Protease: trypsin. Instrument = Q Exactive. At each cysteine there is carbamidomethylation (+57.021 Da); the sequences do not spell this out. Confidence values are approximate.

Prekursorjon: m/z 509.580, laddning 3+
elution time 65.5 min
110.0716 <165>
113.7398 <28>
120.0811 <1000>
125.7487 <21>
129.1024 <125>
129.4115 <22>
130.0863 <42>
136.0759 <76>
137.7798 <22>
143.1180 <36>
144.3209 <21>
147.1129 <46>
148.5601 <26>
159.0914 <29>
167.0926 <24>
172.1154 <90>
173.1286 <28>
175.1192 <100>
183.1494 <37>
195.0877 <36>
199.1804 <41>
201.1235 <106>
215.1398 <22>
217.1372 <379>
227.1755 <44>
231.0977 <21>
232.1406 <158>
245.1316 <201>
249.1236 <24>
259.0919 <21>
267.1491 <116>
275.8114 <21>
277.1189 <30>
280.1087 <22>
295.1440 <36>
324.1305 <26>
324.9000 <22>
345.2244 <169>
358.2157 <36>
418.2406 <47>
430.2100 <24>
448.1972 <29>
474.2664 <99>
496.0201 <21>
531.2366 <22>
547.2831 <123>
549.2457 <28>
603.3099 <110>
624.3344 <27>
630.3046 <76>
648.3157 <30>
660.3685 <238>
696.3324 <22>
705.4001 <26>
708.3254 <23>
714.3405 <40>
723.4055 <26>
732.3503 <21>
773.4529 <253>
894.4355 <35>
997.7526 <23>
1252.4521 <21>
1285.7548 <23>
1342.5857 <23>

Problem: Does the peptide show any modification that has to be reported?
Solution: Negative.

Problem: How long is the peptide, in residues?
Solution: It has 12 residues.

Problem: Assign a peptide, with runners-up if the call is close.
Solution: FYHTVFEEEIGR (confident)

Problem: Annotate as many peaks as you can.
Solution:
- 120.0811: F immonium
- 345.2244: y3
- 110.0716: H immonium
- 232.1406: y2
- 603.3099: y5
- 201.1235: int TV
- 175.1192: y1
- 474.2664: y4
- 136.0759: Y immonium
- 630.3046: b5-18
- 714.3405: y6-18
- 277.1189: int FE
- 648.3157: b5
- 448.1972: b3
- 549.2457: b4
- 173.1286: int TV-28
- 249.1236: int FE-28
- 531.2366: b4-18
- 259.0919: int EE
- 231.0977: int EE-28
- 732.3503: y6